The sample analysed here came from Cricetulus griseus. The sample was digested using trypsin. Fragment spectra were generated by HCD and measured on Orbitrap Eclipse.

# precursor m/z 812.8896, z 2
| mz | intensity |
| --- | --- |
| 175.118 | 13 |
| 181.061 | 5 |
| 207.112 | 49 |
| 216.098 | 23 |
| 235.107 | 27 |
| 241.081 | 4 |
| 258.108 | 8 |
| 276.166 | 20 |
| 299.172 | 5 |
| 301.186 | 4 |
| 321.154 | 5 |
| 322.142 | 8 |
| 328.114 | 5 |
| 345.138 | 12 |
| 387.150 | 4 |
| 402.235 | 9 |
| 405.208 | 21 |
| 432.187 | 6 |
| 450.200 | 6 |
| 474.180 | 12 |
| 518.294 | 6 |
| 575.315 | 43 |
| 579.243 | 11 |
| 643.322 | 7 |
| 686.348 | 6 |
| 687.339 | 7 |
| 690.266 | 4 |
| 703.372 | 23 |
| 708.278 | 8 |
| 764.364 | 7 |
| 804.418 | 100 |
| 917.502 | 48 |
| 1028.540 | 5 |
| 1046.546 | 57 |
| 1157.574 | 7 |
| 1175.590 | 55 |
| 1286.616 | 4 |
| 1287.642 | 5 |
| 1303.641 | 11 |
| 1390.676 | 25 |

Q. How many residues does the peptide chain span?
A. 14 residues in total.

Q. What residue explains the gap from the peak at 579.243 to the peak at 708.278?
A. The match is glutamate (E): gap 129.035, residue mass 129.043.

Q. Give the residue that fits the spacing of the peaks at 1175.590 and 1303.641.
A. Gap: 128.051 | Match: glutamine (Q) | Residue mass: 128.059

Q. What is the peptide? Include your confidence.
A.
1) AYSQEEITQGLETR, 99%

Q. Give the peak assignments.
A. 175.118 [y1], 276.166 [y2], 405.208 [y3], 518.294 [y4], 575.315 [y5], 703.372 [y6], 804.418 [y7], 917.502 [y8], 1046.546 [y9], 1175.590 [y10], 1303.641 [y11], 1390.676 [y12], 235.107 [b2], 322.142 [b3], 450.200 [b4], 579.243 [b5], 708.278 [b6], 686.348 [y6-17], 1028.540 [y9-18], 1157.574 [y10-18], 1286.616 [y11-17], 643.322 [y11-18^2], 432.187 [b4-18], 690.266 [b6-18], 207.112 [a2], 216.098 [internal SQ], 258.108 [internal QE], 299.172 [internal QGL], 345.138 [internal SQE], 387.150 [internal QEE], 474.180 [internal SQEE]

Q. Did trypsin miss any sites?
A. No site was missed.